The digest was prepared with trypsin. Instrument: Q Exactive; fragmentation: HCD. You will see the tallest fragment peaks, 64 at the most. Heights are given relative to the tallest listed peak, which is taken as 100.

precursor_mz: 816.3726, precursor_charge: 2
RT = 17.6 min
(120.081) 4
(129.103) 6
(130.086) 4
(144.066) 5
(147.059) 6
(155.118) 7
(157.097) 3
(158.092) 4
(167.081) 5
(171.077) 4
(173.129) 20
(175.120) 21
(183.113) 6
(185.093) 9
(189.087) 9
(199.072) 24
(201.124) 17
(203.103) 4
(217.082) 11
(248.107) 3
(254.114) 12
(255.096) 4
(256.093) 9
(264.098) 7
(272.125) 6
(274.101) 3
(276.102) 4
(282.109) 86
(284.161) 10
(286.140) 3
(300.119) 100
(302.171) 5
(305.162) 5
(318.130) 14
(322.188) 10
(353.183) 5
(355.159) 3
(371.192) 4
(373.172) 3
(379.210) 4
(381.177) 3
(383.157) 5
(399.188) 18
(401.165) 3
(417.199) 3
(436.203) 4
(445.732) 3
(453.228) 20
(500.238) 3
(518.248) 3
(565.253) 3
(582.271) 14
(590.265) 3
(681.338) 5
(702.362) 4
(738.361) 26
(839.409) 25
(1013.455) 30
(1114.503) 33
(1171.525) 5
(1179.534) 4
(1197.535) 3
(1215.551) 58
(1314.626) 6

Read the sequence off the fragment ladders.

The 2+ precursor at m/z 816.3726 corresponds to a neutral mass of 1630.731 Da.

The y series goes from the C-terminus, and its starting value is water plus a proton (19.018):
y1 175.120: +156.102 = R
y2 322.188: +147.068 = F
y3 453.228: +131.040 = M
y4 582.271: +129.043 = E
y5 681.338: +99.067 = V
y6 738.361: +57.023 = G
y7 839.409: +101.048 = T
y ion 1013.455: +174.046 = perhaps S + S
y ion 1114.503: +101.048 = T
y ion 1215.551: +101.048 = T
y ion 1314.626: +99.075 = V
Between the last y ion and the whole peptide (MH+): 317.11 = possibly M + W (order not shown)

b series | from N-terminus | start H+ (1.007):
b2 217.082: +216.075 = possibly D + T, or E + S (order not shown)
b3 318.130: +101.048 = T
b4 417.199: +99.069 = V
b5 518.248: +101.049 = T

These steps get as far as [216.075]TVTT[174.046]TGVEMFR, leaving the gaps open.

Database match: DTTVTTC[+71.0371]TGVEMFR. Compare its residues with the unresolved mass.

DT weighs 216.075, for the gap of 216.075.
C[+71.0371] weighs 174.046, for the gap of 174.046.
The peptide's calculated mass is 1630.733 Da.

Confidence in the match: high, 90%
What each peak is:
175.12 y1
322.19 y2
453.23 y3
582.27 y4
681.34 y5
738.36 y6
839.41 y7
1013.46 y8
1114.50 y9
1215.55 y10
1314.63 y11
217.08 b2
318.13 b3
417.20 b4
518.25 b5
158.09 y1-NH3
305.16 y2-NH3
436.20 y3-NH3
1197.54 y10-H2O
199.07 b2-H2O
300.12 b3-H2O
399.19 b4-H2O
500.24 b5-H2O
189.09 a2
129.10 GV-CO internal
157.10 GV internal
173.13 TV-CO internal
183.11 TV-H2O internal
185.09 TT-H2O internal
201.12 TV internal
203.10 TT internal
248.11 TC[+71.0371]-CO internal
276.10 TC[+71.0371] internal
284.16 TTV-H2O internal
286.14 GVE internal
302.17 TTV internal
120.08 F immonium